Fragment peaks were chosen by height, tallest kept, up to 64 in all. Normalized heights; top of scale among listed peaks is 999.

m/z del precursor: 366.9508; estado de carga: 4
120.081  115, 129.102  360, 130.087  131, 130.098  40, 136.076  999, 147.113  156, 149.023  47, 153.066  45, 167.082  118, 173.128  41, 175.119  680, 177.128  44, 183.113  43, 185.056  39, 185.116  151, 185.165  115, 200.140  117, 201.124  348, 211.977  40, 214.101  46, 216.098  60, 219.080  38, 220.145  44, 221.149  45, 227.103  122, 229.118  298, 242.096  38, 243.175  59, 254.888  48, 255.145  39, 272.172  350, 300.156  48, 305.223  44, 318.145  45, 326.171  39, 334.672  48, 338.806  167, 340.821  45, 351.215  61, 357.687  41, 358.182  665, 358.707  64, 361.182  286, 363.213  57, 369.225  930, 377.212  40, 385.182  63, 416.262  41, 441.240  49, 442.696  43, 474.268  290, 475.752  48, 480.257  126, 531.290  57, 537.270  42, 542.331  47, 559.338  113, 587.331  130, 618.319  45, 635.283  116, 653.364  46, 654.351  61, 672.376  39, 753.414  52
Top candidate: VEAKPEVQSQPPR (99%)
Calculated mass: 1463.7732 Da; Precursor error: +0.6 ppm; Share of listed intensity explained: 38%; Protein: Ras GTPase-activating protein-binding protein 2 (G3BP2, Q9UN86); Protein's organism: Homo sapiens; Order not fixed by the main ion series: V1-E2, K4-E6, S9-Q10
Marked peaks:
y1: 175.119
y3 2+: 185.116
a2: 201.124
b2: 229.118
y2-NH3: 255.145
y2: 272.172
b3: 300.156
internal PEV: 326.171
y3-H2O: 351.215
y3: 369.225
b7 2+: 377.212
b8 2+: 441.240
b9-H2O 2+: 475.752
y4-NH3: 480.257
b6: 654.351
b7: 753.414

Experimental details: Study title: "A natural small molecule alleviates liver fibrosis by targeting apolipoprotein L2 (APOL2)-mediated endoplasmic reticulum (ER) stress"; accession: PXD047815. The material is from Homo sapiens. The sample: strain: LX-2; material: cell lysate; treatment: TGF-β1. Protein cleavage by trypsin. How were the spectra acquired? On Q Exactive, using HCD.